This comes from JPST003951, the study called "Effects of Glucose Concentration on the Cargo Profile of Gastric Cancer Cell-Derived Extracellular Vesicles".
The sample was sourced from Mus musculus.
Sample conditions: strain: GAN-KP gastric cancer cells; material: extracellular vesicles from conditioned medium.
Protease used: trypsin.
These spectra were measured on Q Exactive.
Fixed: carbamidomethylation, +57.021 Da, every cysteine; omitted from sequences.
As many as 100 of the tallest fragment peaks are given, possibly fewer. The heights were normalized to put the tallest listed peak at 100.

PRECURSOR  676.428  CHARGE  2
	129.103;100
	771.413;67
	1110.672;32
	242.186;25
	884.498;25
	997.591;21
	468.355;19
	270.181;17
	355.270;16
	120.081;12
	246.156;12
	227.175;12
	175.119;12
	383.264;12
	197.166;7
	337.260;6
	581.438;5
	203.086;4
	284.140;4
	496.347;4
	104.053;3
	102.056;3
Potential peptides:
1. LKLLLPWLEAR	almost certain
Mods: none; Elemental formula: C66H110N16O14; Monoisotopic mass: 1350.8387 Da; Intensity explained: 62%; Cleavages seen: 6 of 10; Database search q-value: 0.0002; Neutral mass: 1350.841 Da
Fragment annotation: 175.119: y(1), 246.156: y(2), 771.413: y(6), 884.498: y(7), 997.591: y(8), 1110.672: y(9), 242.186: b(2), 355.270: b(3), 468.355: b(4), 581.438: b(5), 337.260: b(3)-H2O, 227.175: internal-LL, 284.140: internal-PW, 102.056: imm. E